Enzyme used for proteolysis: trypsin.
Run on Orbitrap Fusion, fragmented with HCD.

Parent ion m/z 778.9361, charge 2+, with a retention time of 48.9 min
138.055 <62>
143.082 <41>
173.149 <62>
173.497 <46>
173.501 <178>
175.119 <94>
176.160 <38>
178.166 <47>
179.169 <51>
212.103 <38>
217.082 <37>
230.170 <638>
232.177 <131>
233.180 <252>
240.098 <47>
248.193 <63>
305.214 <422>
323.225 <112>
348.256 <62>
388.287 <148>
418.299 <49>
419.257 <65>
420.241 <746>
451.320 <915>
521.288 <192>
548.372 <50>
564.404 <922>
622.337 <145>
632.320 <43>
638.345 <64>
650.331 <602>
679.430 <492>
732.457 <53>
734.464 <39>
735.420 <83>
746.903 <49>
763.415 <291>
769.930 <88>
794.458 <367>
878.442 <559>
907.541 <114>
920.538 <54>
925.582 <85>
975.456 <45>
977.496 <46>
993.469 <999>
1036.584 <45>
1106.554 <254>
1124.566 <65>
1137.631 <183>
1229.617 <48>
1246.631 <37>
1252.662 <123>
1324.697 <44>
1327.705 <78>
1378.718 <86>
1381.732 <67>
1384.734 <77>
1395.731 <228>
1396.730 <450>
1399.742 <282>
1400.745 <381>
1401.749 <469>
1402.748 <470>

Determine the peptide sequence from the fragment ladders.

A neutral mass of 1555.858 Da follows from the precursor at m/z 778.9361 with charge 2+.

From the C-terminus, the y series, with water plus one proton (19.018) as its origin:
y1 451.320: +432.302 = K(+304.21)
y2 564.404: +113.084 = L/I
y3 679.430: +115.026 = D
y4 794.458: +115.028 = D
y5 907.541: +113.083 = L/I
y6 1036.584: +129.043 = E
y7 1137.631: +101.047 = T
Delta mass, final y ion to intact peptide (MH+): 419.23 = D with the terminal +304.21

b series from the N-terminal end, starting value H+ (1.007):
b1 420.241: +419.234 = D with the terminal +304.21
b2 521.288: +101.047 = T
b3 650.331: +129.043 = E
b4 763.415: +113.084 = L/I
b5 878.442: +115.027 = D
b6 993.469: +115.027 = D
b7 1106.554: +113.085 = L/I
MH+ minus water minus the last b ion: 432.30 = K(+304.21)

Answer: the peptide is (tmtpro)-DTEIDDLK(tmtpro), with calculated mass 1555.859 Da. The mass differences alone cannot distinguish L from I.

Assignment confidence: 0.99
Peaks accounted for: {"305.21": "cleaved tag", "420.24": "b1", "451.32": "y1", "521.29": "b2", "564.40": "y2", "622.34": "a3", "632.32": "b3-H2O", "650.33": "b3", "679.43": "y3", "735.42": "a4", "763.42": "b4", "769.93": "prec-H2O^2", "794.46": "y4", "878.44": "b5", "907.54": "y5", "975.46": "b6-H2O", "993.47": "b6", "1036.58": "y6", "1106.55": "b7", "1137.63": "y7"}